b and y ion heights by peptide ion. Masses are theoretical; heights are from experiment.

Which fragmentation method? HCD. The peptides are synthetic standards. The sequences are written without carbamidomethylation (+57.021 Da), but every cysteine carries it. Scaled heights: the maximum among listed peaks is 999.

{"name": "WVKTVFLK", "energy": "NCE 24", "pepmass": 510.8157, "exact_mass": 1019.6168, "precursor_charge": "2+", "m_z": [147.1128,260.1969,286.1550,407.2653,607.3813,735.4763,761.4344,834.5447,874.5186], "y": [999,292,215,92,292,957,84,148,105], "assignment": ["y1","y2","b2","y3","y5","y6","b6","y7","b7"]}

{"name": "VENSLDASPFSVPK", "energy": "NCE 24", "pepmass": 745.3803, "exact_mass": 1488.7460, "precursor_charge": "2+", "m_z": [147.1128,229.1183,244.1656,343.1612,343.2340,430.1932,430.2660,530.7873,543.2773,574.3033,577.3344,631.3248,658.3043,674.3872,695.8461,729.3414,761.4192,816.3734,832.4564,913.4261,947.4833,1060.5674,1147.5994,1246.5950,1261.6423,1343.6478,1390.6849], "y": [28,475,999,220,102,307,87,20,176,10,16,163,143,415,58,65,447,76,363,4,987,306,196,69,263,4,15], "assignment": ["y1","b2","y2","b3","y3","b4","y4","y10^2+","b5","y11^2+","y5","y12^2+","b6","y6","y13^2+","b7","y7","b8","y8","b9","y9","y10","y11","b12","y12","b13","y13"]}

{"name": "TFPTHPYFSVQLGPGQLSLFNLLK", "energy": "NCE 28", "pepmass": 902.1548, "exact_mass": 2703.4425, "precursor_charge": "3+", "m_z": [147.1128,187.1441,249.1234,260.1969,373.2809,447.2238,487.3239,538.3292,539.7533,584.2827,589.2875,615.3663,634.3923,643.8770,653.3168,681.3355,700.4190,709.8588,738.3695,747.4763,764.4483,815.4066,834.5084,844.3988,879.4359,935.9780,947.5924,991.4672,1075.6510,1078.4993,1132.6725,1177.5676,1223.1337,1228.6704,1229.7252,1286.7467,1305.6262,1399.8308,1418.7103,1475.7318,1527.8893,1629.8060], "y": [97,12,202,114,48,10,128,13,30,95,41,999,156,562,249,11,240,90,56,121,53,25,513,28,48,74,357,71,85,89,117,191,13,103,662,528,343,147,250,318,19,15], "assignment": ["y1","y3^2+","b2","y2","y3","b4","y4","y9^2+","b9^2+","b5","b10^2+","y11^2+","y5","y12^2+","b11^2+","b6","y13^2+","b12^2+","b13^2+","y6","y14^2+","b15^2+","y7","b7","b16^2+","b17^2+","y8","b8","y9","b9","y10","b10","b22^2+","y22^2+","y11","y12","b11","y13","b12","b13","y14","b15"]}

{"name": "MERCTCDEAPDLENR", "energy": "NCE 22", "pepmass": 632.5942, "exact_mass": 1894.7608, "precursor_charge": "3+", "m_z": [175.1190,261.0904,289.1619,339.6385,372.1878,407.7063,417.1915,418.2045,419.6539,477.1673,531.2885,541.6886,577.2072,609.7564,625.7336,646.3155,660.2803,678.2698,683.2470,739.7891,740.2956,743.3682,804.3104,814.4053,818.3461,838.3004,882.8674,943.4479,953.3274,1058.4749,1082.3700,1153.4071], "y": [6,24,28,4,858,104,10,39,21,138,78,336,415,6,12,82,5,28,18,10,10,999,6,114,26,32,13,32,43,21,69,275], "assignment": ["y1","b2","y2","b5^2+","y6^2+","y7^2+","b3","y3","b6^2+","b7^2+","y4","b8^2+","b9^2+","y10^2+","b10^2+","y5","y11^2+","b5","b11^2+","b12^2+","y12^2+","y6","b13^2+","y7","y13^2+","b6","y14^2+","y8","b7","y9","b8","b9"]}

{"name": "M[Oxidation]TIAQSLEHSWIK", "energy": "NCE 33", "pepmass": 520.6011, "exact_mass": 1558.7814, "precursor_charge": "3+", "m_z": [147.1128,249.0903,260.1969,335.6872,362.1744,400.2085,433.2115,446.2762,456.7505,500.2665,514.2475,533.3082,564.2958,599.8144,648.3021,656.3564,670.3671,706.8802,799.4097,890.4288,912.4938,999.5258,1127.5844,1198.6215], "y": [528,243,190,112,99,96,33,102,34,243,30,234,235,999,32,420,243,76,303,23,130,398,87,98], "assignment": ["y1","b2","y2","y5^2+","b3","y6^2+","b4","y3","y7^2+","y8^2+","b9^2+","y4","y9^2+","y10^2+","b6","y11^2+","y5","y12^2+","y6","b8","y7","y8","y9","y10"]}

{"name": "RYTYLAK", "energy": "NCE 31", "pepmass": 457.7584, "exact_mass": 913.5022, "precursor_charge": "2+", "m_z": [147.1128,218.1499,320.1717,331.2340,384.7056,421.2194,584.2827,697.3668,758.4083,768.4039], "y": [999,473,23,56,32,170,895,905,51,726], "assignment": ["y1","y2","b2","y3","b6^2+","b3","b4","b5","y6","b6"]}

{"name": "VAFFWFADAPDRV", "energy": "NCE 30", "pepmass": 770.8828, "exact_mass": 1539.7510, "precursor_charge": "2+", "m_z": [171.1128,274.1874,318.1812,372.1878,389.2143,465.2496,486.2671,538.7616,557.3042,651.3289,672.3311,743.3682,798.3973,869.4344,890.4366,984.4614,1076.5160,1223.5844,1370.6528,1441.6899], "y": [230,109,525,5,19,99,347,41,666,110,321,619,48,19,999,6,734,311,85,27], "assignment": ["b2","y2","b3","y7^2+","y3","b4","y4","y9^2+","y5","b5","y6","y7","b6","b7","y8","b8","y9","y10","y11","y12"]}

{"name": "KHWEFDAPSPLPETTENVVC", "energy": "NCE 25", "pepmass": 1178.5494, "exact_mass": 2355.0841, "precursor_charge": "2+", "m_z": [179.0485,266.1612,278.1169,491.2282,581.2831,728.3515,822.3662,843.3784,914.4155,933.4388,990.4603,1011.4683,1039.9945,1048.4615,1089.5287,1098.5004,1258.5984,1308.6372,1442.6832,1513.7203,1534.7325], "y": [64,55,82,30,54,42,28,182,240,69,313,34,999,296,897,173,89,427,118,72,48], "assignment": ["y1","b2","y2","y4","b4","b5","y7","b6","b7","b16^2+","b17^2+","b8","b18^2+","y9","b19^2+","b9","y11","b11","y13","y14","b13"]}

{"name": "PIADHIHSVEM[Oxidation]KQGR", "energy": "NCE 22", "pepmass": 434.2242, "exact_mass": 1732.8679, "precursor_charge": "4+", "m_z": [175.1190,211.1441,232.1404,267.6372,318.1683,324.1750,324.1792,360.1990,363.1819,367.1892,392.7086,397.2082,400.8766,416.2010,436.2247,446.5630,458.8993,475.7398,484.9053,488.2939,508.5843,534.2671,544.2693,546.2790,550.2802,623.7979,647.3511], "y": [30,105,28,36,221,52,52,115,113,35,49,112,87,67,31,222,46,120,32,37,999,141,394,525,158,37,44], "assignment": ["y1","b2","y2","b5^2+","y5^2+","b9^3+","b6^2+","y3","y9^3+","b10^3+","b7^2+","b4","y10^3+","b11^3+","b8^2+","y11^3+","b12^3+","y8^2+","y12^3+","y4","y13^3+","b5","y9^2+","y14^3+","b10^2+","b11^2+","b6"]}

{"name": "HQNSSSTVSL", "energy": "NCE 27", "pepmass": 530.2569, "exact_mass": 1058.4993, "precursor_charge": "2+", "m_z": [110.0706,132.1019,219.1339,266.1248,277.6195,318.2024,371.6594,380.1677,419.2500,421.1936,464.7096,467.1997,554.2318,641.2638,742.3115,841.3799,928.4119], "y": [12,180,999,35,15,32,41,13,6,54,233,21,48,76,406,695,138], "assignment": ["H immonium","y1","y2","b2","b5^2+","y3","b7^2+","b3","y4","b8^2+","b9^2+","b4","b5","b6","b7","b8","b9"]}

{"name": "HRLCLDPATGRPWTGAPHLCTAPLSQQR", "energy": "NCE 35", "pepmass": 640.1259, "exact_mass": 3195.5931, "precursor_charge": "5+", "m_z": [147.5873,175.1190,204.1293,284.1447,294.1673,303.1775,340.6867,364.7061,398.2001,400.2247,407.2514,431.2361,446.7265,482.2451,518.2681,532.7689,554.6158,567.2820,573.6230,597.3020,608.3054,629.6530,631.3522,639.3302,640.6564,655.8353,675.3392,680.3661,704.3617,711.6972,713.0339,728.4050,745.3798,766.3775,768.3910,769.0588,780.8962,795.3930,799.4421,801.4097,818.9149,839.7520,859.9308,895.4494,900.4897,960.4809,968.4850,1060.5204,1173.6045,1310.6633], "y": [10,70,14,221,59,17,79,64,999,6,15,29,45,25,99,14,8,113,53,71,10,9,65,16,12,18,50,48,53,11,10,395,63,26,16,55,12,287,107,174,15,19,43,98,119,13,11,166,60,13], "assignment": ["b2^2+","y1","b3^2+","b4^2+","b2","y2","b5^2+","y6^2+","b6^2+","y7^2+","b3","y3","b7^2+","b8^2+","y4","b9^2+","b14^3+","b4","b15^3+","b16^3+","y16^3+","b17^3+","y5","b11^2+","y17^3+","y11^2+","b18^3+","b5","y12^2+","y19^3+","b19^3+","y6","y20^3+","b20^3+","y14^2+","y21^3+","b13^2+","b6","y7","y22^3+","y15^2+","y23^3+","b15^2+","b16^2+","y8","y17^2+","y26^3+","y9","y10","y11"]}

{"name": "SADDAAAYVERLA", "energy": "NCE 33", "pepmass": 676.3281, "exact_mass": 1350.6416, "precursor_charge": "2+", "m_z": [159.0764,203.1390,274.1034,359.2401,375.7109,389.1303,411.2294,460.1674,488.2827,531.2045,575.2622,587.3511,602.2416,631.8042,750.4145,765.3050,821.4516,892.4887,963.5258,1078.5527,1149.5171,1193.5797,1264.6168], "y": [525,36,349,224,7,295,3,197,289,116,8,490,70,33,847,19,999,791,249,149,21,192,3], "assignment": ["b2","y2","b3","y3","y6^2+","b4","y7^2+","b5","y4","b6","b11^2+","y5","b7","b12^2+","y6","b8","y7","y8","y9","y10","b11","y11","y12"]}

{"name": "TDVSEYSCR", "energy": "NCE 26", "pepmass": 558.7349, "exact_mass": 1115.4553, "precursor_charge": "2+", "m_z": [175.1190,217.0819,316.1503,403.1823,422.1816,450.6976,585.2449,714.2875,801.3196,900.3880,1015.4149], "y": [42,537,250,61,171,113,376,294,999,349,41], "assignment": ["y1","b2","b3","b4","y3","y7^2+","y4","y5","y6","y7","y8"]}

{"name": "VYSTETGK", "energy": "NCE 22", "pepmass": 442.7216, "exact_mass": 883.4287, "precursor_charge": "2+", "m_z": [147.1128,204.1343,263.1390,305.1819,350.1711,393.1874,434.2245,535.2722,622.3043,785.3676], "y": [16,6,235,26,25,37,64,52,999,270], "assignment": ["y1","y2","b2","y3","b3","y7^2+","y4","y5","y6","y7"]}